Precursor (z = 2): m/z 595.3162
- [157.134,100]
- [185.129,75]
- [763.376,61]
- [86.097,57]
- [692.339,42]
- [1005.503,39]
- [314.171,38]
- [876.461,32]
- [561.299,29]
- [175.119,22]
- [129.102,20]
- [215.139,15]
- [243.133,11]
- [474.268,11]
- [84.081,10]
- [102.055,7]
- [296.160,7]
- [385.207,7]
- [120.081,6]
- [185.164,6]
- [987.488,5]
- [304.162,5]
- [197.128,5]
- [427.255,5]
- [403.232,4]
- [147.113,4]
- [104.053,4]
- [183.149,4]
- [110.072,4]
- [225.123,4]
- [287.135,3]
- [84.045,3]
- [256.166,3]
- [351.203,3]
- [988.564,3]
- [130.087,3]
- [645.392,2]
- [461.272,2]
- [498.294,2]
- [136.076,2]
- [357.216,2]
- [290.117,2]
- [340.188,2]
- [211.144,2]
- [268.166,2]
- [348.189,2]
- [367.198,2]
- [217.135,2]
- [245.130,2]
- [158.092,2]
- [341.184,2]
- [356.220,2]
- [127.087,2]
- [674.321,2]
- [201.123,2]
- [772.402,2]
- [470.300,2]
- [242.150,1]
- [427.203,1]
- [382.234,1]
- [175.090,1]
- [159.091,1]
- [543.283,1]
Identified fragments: 175.119 y1, 304.162 y2, 403.232 y3, 474.268 y4, 561.299 y5, 692.339 y6, 763.376 y7, 876.461 y8, 1005.503 y9, 185.129 b2, 314.171 b3, 427.255 b4, 498.294 b5, 158.092 y1-NH3, 287.135 y2-NH3, 543.283 y5-H2O, 987.488 y9-H2O, 296.160 b3-H2O, 157.134 a2, 470.300 a5, 215.139 internal-IE-CO, 225.123 internal-IE-H2O, 243.133 internal-IE, 290.117 internal-AMS, 356.220 internal-IEL, 84.045 Imm-E-H2O, 86.097 Imm-L/I, 102.055 Imm-E, 104.053 Imm-M
Peptide matches:
  AIELAMSAVER	0.99
Formula: C50H88N14O17S; Mass error: +0.5 ppm; Matched intensity: 84%; Bond coverage: 9 of 10; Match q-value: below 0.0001; Measured neutral mass: 1188.618 Da

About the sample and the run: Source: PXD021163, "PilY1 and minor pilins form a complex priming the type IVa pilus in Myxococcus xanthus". The origin of the sample is Myxococcus xanthus DK 1622. Conditions of this sample: strain: DK1622 derivative. Digestion: trypsin. These spectra were measured on Q Exactive.